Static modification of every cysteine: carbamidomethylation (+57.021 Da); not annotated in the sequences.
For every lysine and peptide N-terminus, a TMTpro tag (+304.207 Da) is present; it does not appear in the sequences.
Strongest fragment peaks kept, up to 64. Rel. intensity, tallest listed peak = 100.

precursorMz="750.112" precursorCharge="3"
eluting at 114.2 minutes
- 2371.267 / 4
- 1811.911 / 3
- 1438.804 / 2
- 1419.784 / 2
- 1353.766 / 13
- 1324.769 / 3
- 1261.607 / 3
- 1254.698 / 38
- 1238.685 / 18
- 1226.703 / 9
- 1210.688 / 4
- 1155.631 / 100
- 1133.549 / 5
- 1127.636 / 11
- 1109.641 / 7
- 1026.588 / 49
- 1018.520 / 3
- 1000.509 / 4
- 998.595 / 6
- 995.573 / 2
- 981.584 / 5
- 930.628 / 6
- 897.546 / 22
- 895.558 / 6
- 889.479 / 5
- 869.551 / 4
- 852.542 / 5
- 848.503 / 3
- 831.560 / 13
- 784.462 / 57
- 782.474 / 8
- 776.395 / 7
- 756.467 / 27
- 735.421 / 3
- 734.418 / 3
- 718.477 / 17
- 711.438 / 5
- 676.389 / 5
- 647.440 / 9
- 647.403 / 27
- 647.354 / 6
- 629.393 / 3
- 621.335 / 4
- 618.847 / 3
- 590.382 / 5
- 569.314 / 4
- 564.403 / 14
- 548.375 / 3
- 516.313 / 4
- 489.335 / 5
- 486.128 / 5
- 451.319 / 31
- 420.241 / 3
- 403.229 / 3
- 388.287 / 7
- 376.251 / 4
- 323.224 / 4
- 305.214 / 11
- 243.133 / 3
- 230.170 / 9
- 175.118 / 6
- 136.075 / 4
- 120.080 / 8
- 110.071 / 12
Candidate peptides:
#1 ALTGHLEEVVLAM[+15.9949]LK, 0.99
Intensity explained: 77%; Bond coverage: 14 of 14; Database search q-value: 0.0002; From protein: Annexin A1 (Anxa1, P10107)
Labelled peaks:
- 110.071: H immonium
- 243.133: LE internal
- 305.214: whole tag
- 376.251: b1
- 451.319: y1
- 489.335: b2
- 564.403: y2
- 569.314: b8-H2O(2+)
- 590.382: b3
- 618.847: b9-H2O(2+)
- 629.393: b4-H2O
- 647.403: b4
- 647.440: y3-CH4SO
- 676.389: y9(2+)
- 711.438: y3
- 718.477: y4-CH4SO
- 756.467: a5
- 782.474: y4
- 784.462: b5
- 831.560: y5-CH4SO
- 869.551: a6
- 895.558: y5
- 897.546: b6
- 930.628: y6-CH4SO
- 998.595: a7
- 1026.588: b7
- 1127.636: a8
- 1155.631: b8
- 1226.703: a9
- 1254.698: b9
- 1353.766: b10

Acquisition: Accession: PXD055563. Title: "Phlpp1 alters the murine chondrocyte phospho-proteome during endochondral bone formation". The sample under study is from Mus musculus. Sample conditions: material: chondrocytes; extract: total protein (unenriched); fraction: 01. Protease for the digest: trypsin. Instrument = Orbitrap Fusion Lumos.